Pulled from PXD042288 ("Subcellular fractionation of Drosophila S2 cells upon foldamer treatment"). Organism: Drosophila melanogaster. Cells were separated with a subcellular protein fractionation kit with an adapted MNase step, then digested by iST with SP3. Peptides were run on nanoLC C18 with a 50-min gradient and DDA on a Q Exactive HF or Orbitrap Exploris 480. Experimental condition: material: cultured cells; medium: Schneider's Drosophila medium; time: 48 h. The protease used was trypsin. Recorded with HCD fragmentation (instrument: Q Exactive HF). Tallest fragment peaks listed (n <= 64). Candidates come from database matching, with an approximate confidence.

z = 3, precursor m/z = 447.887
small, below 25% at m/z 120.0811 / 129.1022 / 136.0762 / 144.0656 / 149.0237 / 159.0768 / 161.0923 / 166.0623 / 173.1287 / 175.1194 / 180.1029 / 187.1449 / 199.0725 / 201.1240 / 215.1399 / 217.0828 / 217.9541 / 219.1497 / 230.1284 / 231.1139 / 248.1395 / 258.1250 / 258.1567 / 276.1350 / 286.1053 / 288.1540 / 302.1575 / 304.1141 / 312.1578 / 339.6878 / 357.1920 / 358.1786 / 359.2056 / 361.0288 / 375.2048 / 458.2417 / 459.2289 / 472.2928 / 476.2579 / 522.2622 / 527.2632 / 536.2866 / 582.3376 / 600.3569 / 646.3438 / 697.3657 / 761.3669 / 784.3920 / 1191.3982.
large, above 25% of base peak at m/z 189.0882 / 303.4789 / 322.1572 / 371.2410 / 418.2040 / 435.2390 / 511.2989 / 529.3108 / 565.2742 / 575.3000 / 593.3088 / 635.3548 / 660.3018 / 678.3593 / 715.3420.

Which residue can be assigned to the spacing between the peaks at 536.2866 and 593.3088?
The spacing of 57.0222 matches glycine (G), whose residue mass is 57.0215.

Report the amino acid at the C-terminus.
Arginine (R).

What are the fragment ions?
175.1194 = y1, 322.1572 = y2, 435.2390 = y3, 536.2866 = y4, 593.3088 = y5, 276.1350 = b2, 375.2048 = b3, 258.1567 = y2-CH4SO, 371.2410 = y3-CH4SO, 472.2928 = y4-CH4SO, 529.3108 = y5-CH4SO, 575.3000 = y5-H2O, 288.1540 = y5-H2O++, 761.3669 = y7-H2O, 258.1250 = b2-H2O, 357.1920 = b3-H2O, 358.1786 = b3-NH3, 458.2417 = b4-H2O, 459.2289 = b4-NH3, 660.3018 = b6-H2O, 248.1395 = a2, 286.1053 = TSD-H2O internal, 304.1141 = TSD internal, 120.0811 = F immonium

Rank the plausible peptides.
QFVTSDAGTIM[Oxidation]R (99%)

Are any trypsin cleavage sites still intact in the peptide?
None present.